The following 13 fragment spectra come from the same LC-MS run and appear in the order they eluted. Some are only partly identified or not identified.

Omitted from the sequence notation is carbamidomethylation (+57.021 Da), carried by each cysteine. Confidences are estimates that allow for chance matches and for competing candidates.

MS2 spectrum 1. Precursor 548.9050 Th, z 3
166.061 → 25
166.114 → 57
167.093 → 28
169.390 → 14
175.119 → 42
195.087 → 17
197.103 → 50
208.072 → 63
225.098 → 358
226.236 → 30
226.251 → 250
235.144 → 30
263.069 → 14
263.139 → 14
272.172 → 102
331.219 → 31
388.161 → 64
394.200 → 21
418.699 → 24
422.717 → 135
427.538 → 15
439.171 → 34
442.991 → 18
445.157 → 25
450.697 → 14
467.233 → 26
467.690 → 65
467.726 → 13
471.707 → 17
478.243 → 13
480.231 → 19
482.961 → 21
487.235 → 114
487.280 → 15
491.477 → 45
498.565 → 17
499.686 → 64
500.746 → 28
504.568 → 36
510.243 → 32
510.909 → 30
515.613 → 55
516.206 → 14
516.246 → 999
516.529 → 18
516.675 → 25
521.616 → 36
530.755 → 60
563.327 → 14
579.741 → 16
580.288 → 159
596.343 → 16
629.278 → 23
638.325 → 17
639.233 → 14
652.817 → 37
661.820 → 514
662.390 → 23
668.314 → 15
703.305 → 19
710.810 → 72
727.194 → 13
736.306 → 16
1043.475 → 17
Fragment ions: y1 (175.12), y2 (331.22), y2++ (166.11), y7++ (471.71), y9++ (579.74), y10++ (629.28), y11++ (710.81), b2 (225.10), b3 (388.16), b4 (487.24), b6 (703.31), y7-H3PO4++ (422.72), y8-H3PO4++ (480.23), y9-H3PO4++ (530.76), y10-H3PO4++ (580.29), y11-H3PO4++ (661.82), a2 (197.10), parent-H3PO4+++ (516.25), YV-CO internal (235.14), YV internal (263.14)
Candidate: SHYVTDS[Phospho]VSEERR
ID confidence: tentative, 60%
Other candidates: SHYVTDSVS[Phospho]EERR (tentative, 40%)
Too few site-determining ions to place the modification firmly.

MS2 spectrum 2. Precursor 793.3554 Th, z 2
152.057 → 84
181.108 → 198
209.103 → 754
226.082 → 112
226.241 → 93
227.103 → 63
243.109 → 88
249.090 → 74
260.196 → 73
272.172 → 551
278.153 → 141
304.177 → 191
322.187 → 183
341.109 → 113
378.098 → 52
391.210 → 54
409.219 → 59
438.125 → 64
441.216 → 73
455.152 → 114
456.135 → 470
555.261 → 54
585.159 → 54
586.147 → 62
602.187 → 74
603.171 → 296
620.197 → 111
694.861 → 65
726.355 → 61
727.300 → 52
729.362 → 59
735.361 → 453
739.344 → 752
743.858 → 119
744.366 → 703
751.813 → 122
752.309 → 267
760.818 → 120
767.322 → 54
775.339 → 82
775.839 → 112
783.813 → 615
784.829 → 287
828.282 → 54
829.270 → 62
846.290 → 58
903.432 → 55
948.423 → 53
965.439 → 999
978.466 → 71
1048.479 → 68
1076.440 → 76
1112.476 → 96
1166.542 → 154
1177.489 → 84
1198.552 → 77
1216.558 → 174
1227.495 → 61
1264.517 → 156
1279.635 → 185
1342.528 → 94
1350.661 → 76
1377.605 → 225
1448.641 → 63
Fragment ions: y2 (272.17), y10 (1076.44), y11 (1177.49), y12 (1264.52), y13 (1377.61), y14 (1448.64), b2 (209.10), b3 (322.19), b4 (409.22), y10-H3PO4 (978.47), y12-H3PO4 (1166.54), y13-H3PO4 (1279.64), y14-H3PO4 (1350.66), b3-H2O (304.18), b4-H2O (391.21), b13-H3PO4 (1216.56), a2 (181.11), parent-H3PO4++ (744.37)
Candidate: HALSTGSFASTSS[Phospho]PR
ID confidence: fair, 70%
Other candidates: HALSTGSFAS[Phospho]TSSPR (speculative, 5%); HALSTGS[Phospho]FASTSSPR (speculative, 5%)
Too few site-determining ions to place the modification firmly.
Probable co-eluting peptide: QNDDM[Oxidation]PEPSNYMK, 2+, precursor 792.82. Ions: b2 (243.11), y2 (278.15), y3 (441.22), y4 (555.26), b5 (620.20), y6 (739.34), b7 (846.29), y8 (965.44), y9 (1112.48), y10 (1227.50), y11 (1342.53)

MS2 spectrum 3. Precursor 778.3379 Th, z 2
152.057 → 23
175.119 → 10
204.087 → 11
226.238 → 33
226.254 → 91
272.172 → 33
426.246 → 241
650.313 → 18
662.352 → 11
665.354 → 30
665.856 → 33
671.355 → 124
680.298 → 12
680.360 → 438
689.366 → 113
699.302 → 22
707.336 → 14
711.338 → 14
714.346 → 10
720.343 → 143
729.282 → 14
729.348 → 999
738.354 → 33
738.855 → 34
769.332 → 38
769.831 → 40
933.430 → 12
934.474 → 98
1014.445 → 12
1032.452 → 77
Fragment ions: y1 (175.12), y2 (272.17), y4 (426.25), y8 (933.43), y12++ (699.30), y12-H3PO4++ (650.31), b10-H3PO4 (1032.45), parent-H3PO4++ (729.35), parent-H2O++ (769.33), parent-NH3++ (769.83)
Candidate: TGPS[Phospho]LSRPSS[Phospho]PGPR
ID confidence: tentative, 45%
Other candidates: TGPSLS[Phospho]RPSS[Phospho]PGPR (speculative, 35%)
Too few site-determining ions to place the modification firmly.

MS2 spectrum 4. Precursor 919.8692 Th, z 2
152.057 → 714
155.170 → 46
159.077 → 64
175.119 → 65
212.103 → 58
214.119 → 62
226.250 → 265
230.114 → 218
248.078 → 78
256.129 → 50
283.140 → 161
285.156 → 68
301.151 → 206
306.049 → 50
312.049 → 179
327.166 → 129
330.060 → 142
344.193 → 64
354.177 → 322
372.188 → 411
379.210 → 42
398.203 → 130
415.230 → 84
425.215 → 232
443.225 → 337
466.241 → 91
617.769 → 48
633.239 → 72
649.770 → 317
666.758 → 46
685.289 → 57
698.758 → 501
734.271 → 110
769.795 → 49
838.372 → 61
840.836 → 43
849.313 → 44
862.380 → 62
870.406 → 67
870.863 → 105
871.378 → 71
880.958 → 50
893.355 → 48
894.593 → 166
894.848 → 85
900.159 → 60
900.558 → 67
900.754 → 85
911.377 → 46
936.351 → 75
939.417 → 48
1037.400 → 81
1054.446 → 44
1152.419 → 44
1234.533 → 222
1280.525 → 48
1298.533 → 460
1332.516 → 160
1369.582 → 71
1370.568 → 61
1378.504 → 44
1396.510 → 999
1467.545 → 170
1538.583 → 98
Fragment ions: y1 (175.12), y3 (379.21), y4 (466.24), y5 (633.24), y7 (849.31), y8 (936.35), y9 (1037.40), y10 (1152.42), y12 (1396.51), y12++ (698.76), y13 (1467.55), y13++ (734.27), y14 (1538.58), y14++ (769.80), y16++ (840.84), b2 (159.08), b3 (230.11), b4 (301.15), b5 (372.19), b6 (443.23), y8-H3PO4 (838.37), y9-H3PO4 (939.42), y10-H3PO4 (1054.45), y12-H3PO4 (1298.53), y12-CH4SO (1332.52), y12-H2O (1378.50), y12-H3PO4++ (649.77), y12-CH4SO++ (666.76), y13-H3PO4 (1369.58), y13-H3PO4++ (685.29), b3-H2O (212.10), b4-H2O (283.14), b5-H2O (354.18), b6-H2O (425.22), a5 (344.19), a6 (415.23), AAA internal (214.12), AAAA internal (285.16)
Candidate: SAAAAAPM[Oxidation]DTSTDS[Phospho]SGFR
ID confidence: good, 90%
Other candidates: SAAAAAPM[Oxidation]DTSTDSS[Phospho]GFR (speculative, 5%)
Too few site-determining ions to place the modification firmly.
Intensity explained: 66%

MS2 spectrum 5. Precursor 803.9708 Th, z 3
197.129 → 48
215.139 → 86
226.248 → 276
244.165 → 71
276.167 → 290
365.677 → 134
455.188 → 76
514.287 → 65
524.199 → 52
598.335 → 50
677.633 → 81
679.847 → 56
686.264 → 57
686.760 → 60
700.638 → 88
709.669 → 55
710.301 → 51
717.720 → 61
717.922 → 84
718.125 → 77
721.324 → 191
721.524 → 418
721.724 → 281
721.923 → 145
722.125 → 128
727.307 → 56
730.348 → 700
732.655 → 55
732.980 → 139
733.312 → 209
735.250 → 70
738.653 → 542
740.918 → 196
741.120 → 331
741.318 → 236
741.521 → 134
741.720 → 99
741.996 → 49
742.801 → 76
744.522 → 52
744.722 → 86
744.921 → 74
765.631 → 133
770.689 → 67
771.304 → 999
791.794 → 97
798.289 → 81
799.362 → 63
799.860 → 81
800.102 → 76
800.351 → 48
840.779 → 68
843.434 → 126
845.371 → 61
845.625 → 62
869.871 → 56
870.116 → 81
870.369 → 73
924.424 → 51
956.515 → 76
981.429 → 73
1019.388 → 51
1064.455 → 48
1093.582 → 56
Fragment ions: y2 (276.17), y6 (730.35), y6++ (365.68), y7 (843.43), y8 (956.52), y9 (1093.58), y11++ (679.85), y16++ (981.43), b13++ (840.78), b12-H3PO4++ (735.25), b13-H3PO4++ (791.79), parent-H3PO4+++ (771.30), parent-NH3+++ (798.29), PQND internal (455.19)
Candidate: NS[Phospho]S[Phospho]DDEEDHQHLIPQNDTR
ID confidence: good, 90%
Intensity explained: 34%

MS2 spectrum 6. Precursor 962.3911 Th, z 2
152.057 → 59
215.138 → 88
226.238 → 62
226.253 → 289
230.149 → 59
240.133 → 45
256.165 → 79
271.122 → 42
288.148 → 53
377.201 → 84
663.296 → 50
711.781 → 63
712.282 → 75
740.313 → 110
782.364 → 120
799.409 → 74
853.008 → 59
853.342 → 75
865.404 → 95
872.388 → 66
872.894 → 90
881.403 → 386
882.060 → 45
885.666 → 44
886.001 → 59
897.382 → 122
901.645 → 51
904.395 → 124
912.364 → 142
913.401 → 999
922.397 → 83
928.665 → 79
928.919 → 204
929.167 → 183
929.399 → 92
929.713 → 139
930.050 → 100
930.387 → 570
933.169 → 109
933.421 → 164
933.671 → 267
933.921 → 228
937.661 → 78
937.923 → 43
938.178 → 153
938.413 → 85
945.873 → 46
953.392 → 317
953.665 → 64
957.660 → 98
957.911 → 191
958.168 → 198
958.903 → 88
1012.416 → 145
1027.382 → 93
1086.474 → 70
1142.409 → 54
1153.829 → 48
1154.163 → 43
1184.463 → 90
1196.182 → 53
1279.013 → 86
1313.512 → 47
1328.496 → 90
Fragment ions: y3 (377.20), y6 (740.31), y8 (912.36), y9 (1027.38), y10 (1142.41), b2 (288.15), b6 (782.36), b7 (897.38), b8 (1012.42), b10 (1184.46), b11 (1313.51), b2-NH3 (271.12), b7-H3PO4 (799.41), b10-H3PO4 (1086.47), parent-H3PO4++ (913.40), parent-CH4SO++ (930.39), parent-H2O++ (953.39)
Candidate: MRS[Phospho]TLLDDGDESM[Oxidation]TEK
ID confidence: tentative, 60%
Other candidates: MRST[Phospho]LLDDGDESM[Oxidation]TEK (speculative, 30%)
Too few site-determining ions to place the modification firmly.

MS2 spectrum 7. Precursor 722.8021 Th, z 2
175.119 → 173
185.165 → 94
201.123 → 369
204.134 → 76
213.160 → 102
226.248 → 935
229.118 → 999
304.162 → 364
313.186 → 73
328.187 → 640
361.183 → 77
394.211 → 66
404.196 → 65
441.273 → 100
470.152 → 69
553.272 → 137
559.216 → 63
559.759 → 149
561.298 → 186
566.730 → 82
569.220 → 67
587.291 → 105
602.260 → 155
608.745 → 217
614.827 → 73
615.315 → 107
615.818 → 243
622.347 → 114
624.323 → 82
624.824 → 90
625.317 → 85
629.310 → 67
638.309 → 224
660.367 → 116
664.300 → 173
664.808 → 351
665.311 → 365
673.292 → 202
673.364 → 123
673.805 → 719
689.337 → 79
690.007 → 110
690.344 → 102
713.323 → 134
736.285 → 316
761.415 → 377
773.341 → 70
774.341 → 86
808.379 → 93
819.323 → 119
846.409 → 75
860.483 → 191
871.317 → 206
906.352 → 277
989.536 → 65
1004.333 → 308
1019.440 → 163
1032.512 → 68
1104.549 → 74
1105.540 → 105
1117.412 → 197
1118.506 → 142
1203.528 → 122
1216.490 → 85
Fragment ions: y6 (736.29), y8 (1004.33), y9 (1117.41), y9++ (559.22), y10 (1216.49), y10++ (608.75), b2 (229.12), b3 (328.19), b4 (441.27), y4-H3PO4 (404.20), y6-H3PO4 (638.31), y7-H3PO4 (819.32), y8-H3PO4 (906.35), y9-H3PO4 (1019.44), y10-H3PO4 (1118.51), y10-H3PO4++ (559.76), a2 (201.12), VI-CO internal (185.17), VI internal (213.16)
Candidate: VEVIST[Phospho]PHGS[Phospho]MK
ID confidence: good, 95%
Intensity explained: 38%

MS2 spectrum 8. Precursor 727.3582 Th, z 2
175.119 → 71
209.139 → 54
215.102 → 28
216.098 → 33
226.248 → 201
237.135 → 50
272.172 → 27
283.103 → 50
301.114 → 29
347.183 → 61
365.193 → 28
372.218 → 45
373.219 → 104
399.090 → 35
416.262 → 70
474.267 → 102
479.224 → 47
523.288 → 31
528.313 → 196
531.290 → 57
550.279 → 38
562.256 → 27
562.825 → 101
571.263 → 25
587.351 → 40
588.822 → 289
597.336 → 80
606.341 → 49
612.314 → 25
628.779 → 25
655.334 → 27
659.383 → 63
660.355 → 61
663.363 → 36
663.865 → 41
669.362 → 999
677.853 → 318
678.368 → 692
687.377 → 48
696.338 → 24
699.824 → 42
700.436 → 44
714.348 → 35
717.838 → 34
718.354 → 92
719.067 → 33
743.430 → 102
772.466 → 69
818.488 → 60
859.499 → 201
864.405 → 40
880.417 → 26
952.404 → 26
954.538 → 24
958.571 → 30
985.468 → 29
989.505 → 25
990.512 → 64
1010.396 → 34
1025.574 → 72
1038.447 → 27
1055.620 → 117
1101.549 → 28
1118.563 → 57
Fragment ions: y1 (175.12), y3 (416.26), y4 (531.29), y5 (659.38), y6 (772.47), y7 (859.50), y8 (958.57), y9 (1055.62), y9++ (528.31), y11++ (655.33), b4 (399.09), b10 (1038.45), y10-H3PO4++ (562.83), y11-H3PO4++ (606.34), b4-H3PO4 (301.11), parent-H3PO4++ (678.37), parent-H2O++ (718.35)
Candidate: SGSS[Phospho]PVSLKDQLR
ID confidence: firm, 98%
Intensity explained: 34%

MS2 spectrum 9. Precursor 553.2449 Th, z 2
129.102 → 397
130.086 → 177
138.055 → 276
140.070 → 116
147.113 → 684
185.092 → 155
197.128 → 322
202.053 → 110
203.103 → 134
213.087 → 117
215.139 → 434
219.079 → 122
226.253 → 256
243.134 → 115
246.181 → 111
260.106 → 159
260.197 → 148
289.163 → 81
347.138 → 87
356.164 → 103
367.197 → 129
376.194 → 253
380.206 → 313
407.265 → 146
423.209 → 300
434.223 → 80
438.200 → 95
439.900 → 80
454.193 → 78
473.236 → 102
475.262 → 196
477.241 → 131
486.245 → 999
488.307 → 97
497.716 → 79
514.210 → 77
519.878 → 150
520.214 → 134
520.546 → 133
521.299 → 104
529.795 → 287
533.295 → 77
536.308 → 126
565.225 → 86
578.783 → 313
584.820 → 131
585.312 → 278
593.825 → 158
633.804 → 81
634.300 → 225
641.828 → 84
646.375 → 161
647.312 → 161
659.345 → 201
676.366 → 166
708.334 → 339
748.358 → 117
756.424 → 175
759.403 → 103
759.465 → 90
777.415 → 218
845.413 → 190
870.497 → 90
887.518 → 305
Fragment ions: y1 (147.11), y2 (260.20), y3 (407.27), y4 (536.31), y7++ (438.20), y1-H2O (129.10), y1-NH3 (130.09), y6-H3PO4 (676.37), y7-H3PO4 (777.42), b2-H2O (213.09), a2 (203.10)
Candidate: ETTS[Phospho]AEFLK
ID confidence: good, 95%
Intensity explained: 20%

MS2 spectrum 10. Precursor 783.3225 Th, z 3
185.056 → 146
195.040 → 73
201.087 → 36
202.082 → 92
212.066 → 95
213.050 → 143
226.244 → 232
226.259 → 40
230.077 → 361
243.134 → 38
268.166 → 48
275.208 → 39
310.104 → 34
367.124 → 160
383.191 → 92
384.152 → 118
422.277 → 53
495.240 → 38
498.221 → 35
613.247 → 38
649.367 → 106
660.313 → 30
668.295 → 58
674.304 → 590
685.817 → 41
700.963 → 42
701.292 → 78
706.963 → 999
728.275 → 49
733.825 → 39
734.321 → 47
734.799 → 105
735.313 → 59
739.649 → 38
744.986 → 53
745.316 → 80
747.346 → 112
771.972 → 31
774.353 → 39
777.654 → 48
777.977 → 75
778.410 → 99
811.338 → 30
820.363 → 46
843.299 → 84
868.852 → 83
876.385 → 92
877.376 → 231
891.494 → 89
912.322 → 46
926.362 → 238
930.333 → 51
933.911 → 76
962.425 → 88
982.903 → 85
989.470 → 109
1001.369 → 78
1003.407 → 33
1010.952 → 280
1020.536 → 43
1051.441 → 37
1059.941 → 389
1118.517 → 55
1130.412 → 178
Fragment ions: y2 (275.21), y3 (422.28), y5 (660.31), y6 (747.35), y7 (876.39), y8 (989.47), y8++ (495.24), y9 (1118.52), y14++ (811.34), y15++ (868.85), y16++ (926.36), y17++ (982.90), y19++ (1059.94), y19+++ (706.96), b2 (230.08), b4 (384.15), y6-H3PO4 (649.37), y7-H3PO4 (778.41), y8-H3PO4 (891.49), y9-H3PO4 (1020.54), y13-NH3++ (745.32), y16-H3PO4++ (877.38), y17-H3PO4++ (933.91), y18-H3PO4++ (962.43), y19-H3PO4++ (1010.95), b2-H2O (212.07), b2-NH3 (213.05), b3-NH3 (310.10), b4-NH3 (367.12), a2 (202.08), AE internal (201.09), EL internal (243.13), PGL internal (268.17), PGLD internal (383.19), PGLDD internal (498.22), PGLDDD internal (613.25)
Candidate: DNPGLDDDDDSAELESGT[Phospho]FKK
ID confidence: fair, 75%
Other candidates: DNPGLDDDDDSAELES[Phospho]GTFKK (speculative, 25%)
Too few site-determining ions to place the modification firmly.

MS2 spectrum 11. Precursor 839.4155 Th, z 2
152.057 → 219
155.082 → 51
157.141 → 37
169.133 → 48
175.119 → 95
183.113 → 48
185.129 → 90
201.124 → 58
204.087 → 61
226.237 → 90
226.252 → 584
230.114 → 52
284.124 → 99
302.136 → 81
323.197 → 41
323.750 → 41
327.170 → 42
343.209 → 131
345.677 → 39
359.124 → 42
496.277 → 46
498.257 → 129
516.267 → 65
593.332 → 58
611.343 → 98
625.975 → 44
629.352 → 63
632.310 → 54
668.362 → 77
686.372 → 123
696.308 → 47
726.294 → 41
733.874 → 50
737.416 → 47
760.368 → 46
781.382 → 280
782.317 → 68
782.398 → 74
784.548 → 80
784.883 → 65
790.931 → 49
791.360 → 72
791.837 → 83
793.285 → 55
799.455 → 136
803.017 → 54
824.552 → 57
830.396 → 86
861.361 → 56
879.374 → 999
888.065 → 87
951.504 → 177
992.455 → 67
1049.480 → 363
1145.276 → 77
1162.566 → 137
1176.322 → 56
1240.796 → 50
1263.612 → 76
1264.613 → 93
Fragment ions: y1 (175.12), y3 (343.21), y7 (782.32), y8 (879.37), y9 (992.46), y10 (1049.48), y11 (1162.57), y12 (1263.61), y12++ (632.31), b3 (302.14), b5 (516.27), b6 (629.35), b7 (686.37), b8 (799.46), y8-H2O (861.36), y10-H3PO4 (951.50), b2-H2O (155.08), b3-H2O (284.12), b5-H2O (498.26), b6-H2O (611.34), b7-H2O (668.36), y12 isotope (1264.61)
Candidate: ATELTLGLPGSQS[Phospho]PAR
ID confidence: good, 85%
Other candidates: ATELTLGLPGS[Phospho]QSPAR (speculative, 10%)
Too few site-determining ions to place the modification firmly.
Intensity explained: 51%; Protein: Auxin-responsive protein IAA9 (IAA9, Q38827)

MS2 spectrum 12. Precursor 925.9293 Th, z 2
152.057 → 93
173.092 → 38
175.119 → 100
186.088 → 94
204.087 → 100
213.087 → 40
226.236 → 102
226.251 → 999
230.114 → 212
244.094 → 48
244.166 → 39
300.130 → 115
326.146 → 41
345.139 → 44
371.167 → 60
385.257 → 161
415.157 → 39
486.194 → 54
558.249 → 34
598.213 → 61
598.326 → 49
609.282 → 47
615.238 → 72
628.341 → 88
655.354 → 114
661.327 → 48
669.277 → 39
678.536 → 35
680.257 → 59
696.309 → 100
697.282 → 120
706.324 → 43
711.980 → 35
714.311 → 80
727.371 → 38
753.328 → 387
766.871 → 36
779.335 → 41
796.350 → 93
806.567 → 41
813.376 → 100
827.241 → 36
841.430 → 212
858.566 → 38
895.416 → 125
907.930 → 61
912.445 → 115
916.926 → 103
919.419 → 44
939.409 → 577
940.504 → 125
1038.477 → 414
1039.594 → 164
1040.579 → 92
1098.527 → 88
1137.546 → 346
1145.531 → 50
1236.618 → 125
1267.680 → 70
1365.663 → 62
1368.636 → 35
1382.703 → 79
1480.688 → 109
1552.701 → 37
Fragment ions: y1 (175.12), y3 (385.26), y5 (609.28), y6 (696.31), y7 (753.33), y8 (939.41), y9 (1038.48), y10 (1137.55), y11 (1236.62), y12 (1365.66), y13 (1480.69), b2 (186.09), b3 (300.13), b4 (371.17), b5 (486.19), b6 (615.24), b7 (714.31), b8 (813.38), b9 (912.45), b10 (1098.53), y6-H3PO4 (598.33), y7-H3PO4 (655.35), y8-H3PO4 (841.43), y9-H3PO4 (940.50), y12-H3PO4 (1267.68), y13-H3PO4 (1382.70), y14-H3PO4++ (727.37), b6-NH3 (598.21), b7-NH3 (697.28), b8-NH3 (796.35), b9-NH3 (895.42), parent-H2O++ (916.93), NNAD internal (415.16)
Candidate: ANNADEVVVWGSGS[Phospho]PLR
ID confidence: firm, 98%
Intensity explained: 61%

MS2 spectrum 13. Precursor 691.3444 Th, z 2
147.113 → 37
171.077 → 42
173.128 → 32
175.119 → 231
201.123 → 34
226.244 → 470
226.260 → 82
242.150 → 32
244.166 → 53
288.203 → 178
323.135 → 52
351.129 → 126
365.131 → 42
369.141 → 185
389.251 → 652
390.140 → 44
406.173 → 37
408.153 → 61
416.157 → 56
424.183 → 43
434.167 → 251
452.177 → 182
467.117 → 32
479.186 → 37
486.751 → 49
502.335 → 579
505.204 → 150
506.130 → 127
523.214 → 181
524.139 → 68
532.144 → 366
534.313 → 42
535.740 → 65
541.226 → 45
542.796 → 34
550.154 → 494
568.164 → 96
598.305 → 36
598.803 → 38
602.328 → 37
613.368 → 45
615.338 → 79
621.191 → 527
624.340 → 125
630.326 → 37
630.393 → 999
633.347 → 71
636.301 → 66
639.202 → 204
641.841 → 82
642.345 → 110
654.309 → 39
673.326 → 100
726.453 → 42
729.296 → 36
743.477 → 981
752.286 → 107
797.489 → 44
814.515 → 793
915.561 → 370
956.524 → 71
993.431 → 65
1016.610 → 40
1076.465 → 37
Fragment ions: y1 (175.12), y2 (288.20), y3 (389.25), y4 (502.34), y5 (630.39), y6 (743.48), y7 (814.52), y8 (915.56), y9 (1016.61), b4 (467.12), b5 (568.16), b6 (639.20), b7 (752.29), b9 (993.43), y5-NH3 (613.37), y6-NH3 (726.45), y7-NH3 (797.49), b4-H3PO4 (369.14), b5-H2O (550.15), b6-H3PO4 (541.23), b6-H2O (621.19), b7-H3PO4 (654.31), b10-H2O (1076.47), parent-H3PO4++ (642.35), LQ internal (242.15)
Candidate: [Gln->pyro-Glu]-QS[Phospho]STTALQITLR
ID confidence: tentative, 60%
Other candidates: [Gln->pyro-Glu]-QSS[Phospho]TTALQITLR (speculative, 25%)
Too few site-determining ions to place the modification firmly.

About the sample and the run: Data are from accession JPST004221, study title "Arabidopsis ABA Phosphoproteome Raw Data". Taxonomy: Arabidopsis thaliana. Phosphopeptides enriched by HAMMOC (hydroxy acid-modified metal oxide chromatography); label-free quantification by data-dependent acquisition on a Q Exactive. Sample details: strain: Col-0; genotype: wild type; material: root; treatment: abscisic acid (ABA); dose: 50 µM; time: 0 min; extract: phosphopeptide enrichment (HAMMOC). Proteolysis was carried out with trypsin. These are HCD spectra acquired on Q Exactive.